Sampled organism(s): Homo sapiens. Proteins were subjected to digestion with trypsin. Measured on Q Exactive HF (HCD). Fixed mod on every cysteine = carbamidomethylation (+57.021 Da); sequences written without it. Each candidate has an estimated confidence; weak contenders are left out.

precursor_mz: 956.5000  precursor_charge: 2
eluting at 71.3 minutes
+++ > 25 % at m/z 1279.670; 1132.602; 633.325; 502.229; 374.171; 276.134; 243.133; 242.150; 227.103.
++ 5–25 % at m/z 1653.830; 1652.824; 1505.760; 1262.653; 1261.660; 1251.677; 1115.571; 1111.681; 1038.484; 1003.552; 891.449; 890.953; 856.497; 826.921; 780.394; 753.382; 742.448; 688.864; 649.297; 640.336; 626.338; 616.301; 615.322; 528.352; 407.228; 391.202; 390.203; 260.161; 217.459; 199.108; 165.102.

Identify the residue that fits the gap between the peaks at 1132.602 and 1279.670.
Gap: 147.068 | Match: phenylalanine (F) | Residue mass: 147.068

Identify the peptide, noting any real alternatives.
KLTGKDVNFEFPEFQL (prob. 99%)

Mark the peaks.
ion	m/z
b11	1279.670
y5	633.325
internal PE	227.103
internal EFP	374.171
internal FQ	276.134
internal PEFQ	502.229
y2-H2O	242.150
b10	1132.602
y2-NH3	243.133
b13	1505.760
y6	780.394
y2	260.161
y3	407.228
b9	1003.552
b11-NH3	1262.653
b14 13C	1653.830
b13²⁺	753.382
internal PE-CO	199.108
a11	1251.677
y5-NH3	616.301
b14	1652.824
y5-H2O	615.322
y3-NH3	390.203
b15²⁺ 13C	891.449
b5	528.352
b11-H2O	1261.660
b14²⁺	826.921
b8	856.497
b7	742.448
b12²⁺	688.864
b15²⁺	890.953
b10-NH3	1115.571
y8-H2O	1038.484
b11²⁺	640.336

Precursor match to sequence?
Compared with the calculated m/z (956.4962), the error amounts to +4.0 ppm.

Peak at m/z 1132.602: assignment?
The peak at m/z 1132.602 comes from b10, that is, the first 10 residues (KLTGKDVNFE), charge 1+.

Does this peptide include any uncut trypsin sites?
2; cleavage was missed after K1 and K5.

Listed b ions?
b5, b7, b8, b9, b10, b11, b12, b13, b14 and b15.